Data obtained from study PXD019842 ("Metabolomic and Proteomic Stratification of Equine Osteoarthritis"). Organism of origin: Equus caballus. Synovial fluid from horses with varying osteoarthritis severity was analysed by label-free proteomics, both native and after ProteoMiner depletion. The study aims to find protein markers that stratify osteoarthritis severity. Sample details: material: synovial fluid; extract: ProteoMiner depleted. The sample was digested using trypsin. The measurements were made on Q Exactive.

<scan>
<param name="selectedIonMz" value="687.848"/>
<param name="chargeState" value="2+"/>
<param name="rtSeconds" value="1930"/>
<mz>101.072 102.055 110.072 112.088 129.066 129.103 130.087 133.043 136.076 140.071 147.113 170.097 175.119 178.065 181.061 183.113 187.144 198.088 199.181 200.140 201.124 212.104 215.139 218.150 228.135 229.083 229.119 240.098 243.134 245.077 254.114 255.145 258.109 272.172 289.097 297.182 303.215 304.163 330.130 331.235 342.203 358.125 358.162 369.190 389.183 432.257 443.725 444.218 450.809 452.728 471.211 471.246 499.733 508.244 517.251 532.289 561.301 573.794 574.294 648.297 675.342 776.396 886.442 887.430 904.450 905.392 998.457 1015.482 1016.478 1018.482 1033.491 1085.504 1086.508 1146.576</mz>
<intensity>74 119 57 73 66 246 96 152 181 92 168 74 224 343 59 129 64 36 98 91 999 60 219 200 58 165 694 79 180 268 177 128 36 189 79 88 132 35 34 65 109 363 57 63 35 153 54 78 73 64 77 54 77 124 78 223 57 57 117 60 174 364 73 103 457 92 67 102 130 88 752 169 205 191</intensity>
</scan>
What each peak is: 101.072 immonium Q | 102.055 immonium E | 112.088 immonium R-NH3 | 129.103 y_1-H2O | 130.087 y_1-NH3 | 147.113 y_1 | 201.124 a_2 | 215.139 IE-CO internal | 229.119 b_2 | 240.098 EQ-H2O internal | 243.134 IE internal | 258.109 EQ internal | 303.215 y_2 | 342.203 b_3 | 432.257 y_3 | 443.725 y_7-H2O 2+ | 444.218 y_7-NH3 2+ | 452.728 y_7 2+ | 471.246 b_4 | 508.244 y_8-H2O 2+ | 517.251 y_8 2+ | 561.301 y_4 | 573.794 y_9 2+ | 675.342 y_5 | 776.396 y_6 | 886.442 y_7-H2O | 887.430 y_7-NH3 | 904.450 y_7 | 1015.482 y_8-H2O | 1033.491 y_8 | 1146.576 y_9
Best hit: N[Deamidated]LIEQTNEERK, 98%
Molecular formula: C56H95N17O23
Calculated mass: 1373.6787 Da
Matched intensity: 55%
Protein match: Clusterin (CLU, Q29482)
Observed mass: 1373.681 Da
Order not shown by the fragments: N1-L2